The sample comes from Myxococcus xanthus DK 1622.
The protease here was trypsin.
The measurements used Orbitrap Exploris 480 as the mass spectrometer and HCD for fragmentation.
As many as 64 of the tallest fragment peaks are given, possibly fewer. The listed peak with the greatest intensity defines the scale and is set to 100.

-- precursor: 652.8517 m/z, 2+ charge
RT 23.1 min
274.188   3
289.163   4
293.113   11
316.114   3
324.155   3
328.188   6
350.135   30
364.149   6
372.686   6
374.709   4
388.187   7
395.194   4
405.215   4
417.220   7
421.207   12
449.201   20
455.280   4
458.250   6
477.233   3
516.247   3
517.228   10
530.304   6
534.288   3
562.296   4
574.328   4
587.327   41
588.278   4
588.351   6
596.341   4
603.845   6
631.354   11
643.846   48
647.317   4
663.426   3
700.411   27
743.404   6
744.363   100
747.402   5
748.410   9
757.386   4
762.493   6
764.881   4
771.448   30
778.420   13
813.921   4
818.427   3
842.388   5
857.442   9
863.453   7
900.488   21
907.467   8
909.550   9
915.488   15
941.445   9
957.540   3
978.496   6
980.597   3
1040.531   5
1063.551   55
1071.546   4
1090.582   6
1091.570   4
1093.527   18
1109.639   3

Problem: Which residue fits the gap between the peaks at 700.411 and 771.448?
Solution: The spacing of 71.037 matches alanine (A), whose residue mass is 71.037.

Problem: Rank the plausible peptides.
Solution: QIYEALGLQNR
Probability correct: 99%
Could also be: none close

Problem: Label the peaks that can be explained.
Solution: 289.163 y2 | 417.220 y3 | 530.304 y4 | 587.327 y5 | 700.411 y6 | 771.448 y7 | 900.488 y8 | 1063.551 y9 | 405.215 b3 | 388.187 b3-NH3 | 516.247 b4-H2O | 517.228 b4-NH3 | 757.386 b7-H2O | 643.846 precursor-H2O 2+ | 364.149 YEA internal | 477.233 IYEA internal

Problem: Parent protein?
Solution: Response regulator/adenylate cyclase (MXAN_7396, Q1CVS0), residues 127 to 137.

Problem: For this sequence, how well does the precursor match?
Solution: m/z (calc) = 652.8515; error = +0.3 ppm.

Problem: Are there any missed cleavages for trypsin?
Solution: It has none.

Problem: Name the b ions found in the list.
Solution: b3.